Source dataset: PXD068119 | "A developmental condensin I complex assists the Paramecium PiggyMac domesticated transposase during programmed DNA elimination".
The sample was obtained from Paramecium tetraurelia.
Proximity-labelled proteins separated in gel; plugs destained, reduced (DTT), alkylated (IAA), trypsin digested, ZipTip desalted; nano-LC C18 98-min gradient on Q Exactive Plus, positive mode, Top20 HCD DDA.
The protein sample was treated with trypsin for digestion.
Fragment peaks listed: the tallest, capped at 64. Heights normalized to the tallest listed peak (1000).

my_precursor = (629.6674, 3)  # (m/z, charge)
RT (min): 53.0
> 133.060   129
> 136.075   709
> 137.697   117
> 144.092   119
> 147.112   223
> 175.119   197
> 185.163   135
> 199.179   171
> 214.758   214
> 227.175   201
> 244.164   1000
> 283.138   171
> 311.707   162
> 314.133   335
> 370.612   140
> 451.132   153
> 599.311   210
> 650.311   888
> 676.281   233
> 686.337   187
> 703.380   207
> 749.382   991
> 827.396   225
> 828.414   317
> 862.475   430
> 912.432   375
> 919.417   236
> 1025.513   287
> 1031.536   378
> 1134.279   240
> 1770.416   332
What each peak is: imm(Y) (136.075) | y1 (147.112) | II-CO internal (199.179) | II internal (227.175) | y2 (244.164) | b3-H2O (283.138) | PTD internal (314.133) | b6 (599.311) | y5 (650.311) | y6 (749.382) | y7 (862.475) | b9 (912.432) | b10 (1025.513)
Rank 1: GKDQGLPTDIIVYQDPK
Confidence: highly likely, 90%
PTMs: none; Chemical formula: C84H135N21O28; Error: +1.0 ppm; Bond coverage: 7 of 16; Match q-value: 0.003; Neutral mass: 1885.980 Da; Stretches of unproven order: G1-L6, P7-D9, Y13-D15